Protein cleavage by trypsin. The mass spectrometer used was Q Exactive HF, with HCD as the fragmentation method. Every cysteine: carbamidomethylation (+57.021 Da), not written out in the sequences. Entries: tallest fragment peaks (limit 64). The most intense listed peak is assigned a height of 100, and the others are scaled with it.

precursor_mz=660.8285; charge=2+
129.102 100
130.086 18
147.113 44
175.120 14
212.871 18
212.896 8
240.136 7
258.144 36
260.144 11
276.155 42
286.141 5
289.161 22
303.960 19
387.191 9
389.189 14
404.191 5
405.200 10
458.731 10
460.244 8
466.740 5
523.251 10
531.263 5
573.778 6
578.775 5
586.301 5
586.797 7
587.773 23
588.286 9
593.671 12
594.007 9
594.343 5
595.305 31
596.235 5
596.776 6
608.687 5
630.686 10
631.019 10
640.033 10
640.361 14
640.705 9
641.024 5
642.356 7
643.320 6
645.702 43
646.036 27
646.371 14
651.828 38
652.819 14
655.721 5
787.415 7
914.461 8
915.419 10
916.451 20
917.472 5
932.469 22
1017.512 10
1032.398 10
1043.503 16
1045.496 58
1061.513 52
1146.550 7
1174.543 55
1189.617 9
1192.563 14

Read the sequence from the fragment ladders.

The neutral mass calculated from the precursor m/z 660.8285 and charge 2+ is 1319.642 Da.

y-ion series, C-terminus onward, starting at 19.018 (water plus a proton):
y1 147.113: +128.095 = K
y2 276.155: +129.042 = E
y3 405.200: +129.045 = E
y? 932.469: +527.269 = an unassigned stretch
y? 1061.513: +129.044 = E
y? 1189.617: +128.104 = K
From the last y ion to the intact peptide (MH+): 131.03 = M

b series | from N-terminus | start H+ (1.007):
b2 260.144: +259.137 = tentatively K + M, order unknown
b3 389.189: +129.045 = E
b? 787.415: +398.226 = an unassigned stretch
b? 916.451: +129.036 = E
b? 1045.496: +129.045 = E
b? 1174.543: +129.047 = E
Step from the final b ion to the whole peptide (MH+ - H2O): 128.10 = K

These singly charged ions give only part of the sequence: MKE[398.226 Da]EEEK.

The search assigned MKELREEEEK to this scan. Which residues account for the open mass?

LRE accounts for the 398.226 gap (calc. 398.228).
The peptide's calculated mass is 1319.639 Da.

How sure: 0.99
Assigned peaks: {"129.102": "y1-H2O", "1045.496": "b8", "1174.543": "b9", "1061.513": "y8", "147.113": "y1", "276.155": "y2", "651.828": "precursor-H2O²⁺", "258.144": "y2-H2O", "595.305": "y9²⁺", "587.773": "b9²⁺", "932.469": "y7", "916.451": "b7", "130.086": "y1-NH3", "1043.503": "y8-H2O", "389.189": "b3", "640.361": "b5-H2O", "260.144": "b2", "458.731": "b7²⁺", "405.200": "y3", "523.251": "b8²⁺", "1189.617": "y9", "387.191": "y3-H2O", "914.461": "y7-H2O", "787.415": "b6", "1146.550": "a9", "586.797": "y9-NH3²⁺", "578.775": "b9-H2O²⁺", "531.263": "y8²⁺", "466.740": "y7²⁺", "586.301": "y9-H2O²⁺"}